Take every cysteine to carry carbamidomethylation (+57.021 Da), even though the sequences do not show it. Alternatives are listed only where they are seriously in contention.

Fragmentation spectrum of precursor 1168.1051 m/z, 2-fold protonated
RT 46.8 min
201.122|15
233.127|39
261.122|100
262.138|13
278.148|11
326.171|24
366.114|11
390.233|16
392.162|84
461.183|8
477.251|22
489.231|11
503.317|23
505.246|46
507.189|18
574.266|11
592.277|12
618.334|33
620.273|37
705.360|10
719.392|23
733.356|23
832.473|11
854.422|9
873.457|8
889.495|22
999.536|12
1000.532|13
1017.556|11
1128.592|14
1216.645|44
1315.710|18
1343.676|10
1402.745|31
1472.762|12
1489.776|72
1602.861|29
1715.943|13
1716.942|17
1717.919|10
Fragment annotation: {"y2": 262.138, "y3": 390.233, "y4": 503.317, "y6": 719.392, "y7": 832.473, "y8": 889.495, "y9": 1017.556, "y11": 1216.645, "y12": 1315.710, "y13": 1402.745, "y14": 1489.776, "y15": 1602.861, "y16": 1715.943, "b3": 326.171, "b4": 489.231, "b5": 620.273, "b6": 733.356, "y9-H2O": 999.536, "y9-NH3": 1000.532, "y10-NH3": 1128.592, "y14-NH3": 1472.762, "a2": 201.122, "a5": 592.277, "a6": 705.360, "int(PY-CO)": 233.127, "int(PY)": 261.122, "int(PYM)": 392.162, "int(IPYM)": 505.246, "y16 iso1": 1716.942}
What it could be:
#1 DIPYMLISSVAQQGLTDLKDK [0.99]
Share of listed intensity explained: 84% | Bonds covered: 15 of 20 | Source protein: GTPase Obg (obg, A5FMX0) | Precursor neutral mass: 2334.196 Da | Order taken from the database: D1-P3, A11-Q12, T16-D17, D20-K21

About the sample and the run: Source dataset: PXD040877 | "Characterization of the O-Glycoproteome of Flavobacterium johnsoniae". The specimen is from Flavobacterium johnsoniae UW101. The protease used was trypsin. For these measurements the instrument was Orbitrap Fusion Lumos.